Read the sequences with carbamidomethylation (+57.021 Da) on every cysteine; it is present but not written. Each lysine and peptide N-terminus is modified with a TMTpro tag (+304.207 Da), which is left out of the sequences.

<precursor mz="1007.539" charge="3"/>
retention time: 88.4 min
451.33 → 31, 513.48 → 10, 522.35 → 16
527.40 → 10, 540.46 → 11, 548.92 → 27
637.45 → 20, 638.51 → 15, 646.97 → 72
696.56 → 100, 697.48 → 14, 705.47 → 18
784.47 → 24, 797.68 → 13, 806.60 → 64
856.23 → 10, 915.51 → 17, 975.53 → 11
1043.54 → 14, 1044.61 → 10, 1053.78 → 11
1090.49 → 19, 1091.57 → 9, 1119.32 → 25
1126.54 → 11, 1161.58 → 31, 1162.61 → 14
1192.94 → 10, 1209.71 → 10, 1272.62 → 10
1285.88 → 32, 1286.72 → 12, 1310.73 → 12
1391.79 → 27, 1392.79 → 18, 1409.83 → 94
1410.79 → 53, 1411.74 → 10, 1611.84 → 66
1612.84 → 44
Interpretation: GSQQYR[Deamidated]ALTVPELTQQMFDAK
Probability: 0.80
Peak identities:
451.33 → 31 <y(1)>, 513.48 → 10 <b(6)²⁺>, 522.35 → 16 <y(2)>
527.40 → 10 <?>, 540.46 → 11 <?>, 548.92 → 27 <b(7)²⁺>
637.45 → 20 <y(3)>, 638.51 → 15 <?>, 646.97 → 72 <?>
696.56 → 100 <b(10)-H2O²⁺>, 697.48 → 14 <?>, 705.47 → 18 <b(4) or b(10)²⁺>
784.47 → 24 <y(4)>, 797.68 → 13 <?>, 806.60 → 64 <y(11)²⁺>
856.23 → 10 <y(12)²⁺>, 915.51 → 17 <y(5)>, 975.53 → 11 <?>
1043.54 → 14 <y(6)>, 1044.61 → 10 <y(6) isotope>, 1053.78 → 11 <b(16)²⁺>
1090.49 → 19 <?>, 1091.57 → 9 <?>, 1119.32 → 25 <b(17)²⁺>
1126.54 → 11 <?>, 1161.58 → 31 <?>, 1162.61 → 14 <?>
1192.94 → 10 <b(18)²⁺>, 1209.71 → 10 <b(8)>, 1272.62 → 10 <y(8)>
1285.88 → 32 <b(20)²⁺>, 1286.72 → 12 <?>, 1310.73 → 12 <b(9)>
1391.79 → 27 <b(10)-H2O>, 1392.79 → 18 <b(10)-H2O isotope>, 1409.83 → 94 <b(10)>
1410.79 → 53 <b(10) isotope>, 1411.74 → 10 <?>, 1611.84 → 66 <y(11)>
1612.84 → 44 <y(11) isotope>

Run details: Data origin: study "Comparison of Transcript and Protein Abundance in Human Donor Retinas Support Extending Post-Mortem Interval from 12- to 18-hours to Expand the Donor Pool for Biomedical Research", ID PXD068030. Sample organism: Homo sapiens. Experimental condition: material: retina (macular punch inferior to fovea); mixed in multiplex: post-mortem interval 12 h and 18 h, 7 donors; fraction: high pH fraction 29% acetonitrile. Proteolysis was carried out with trypsin. Spectra were acquired by CID fragmentation; the instrument was Orbitrap Eclipse. MS2 resolution: low (0.5 m/z tolerance).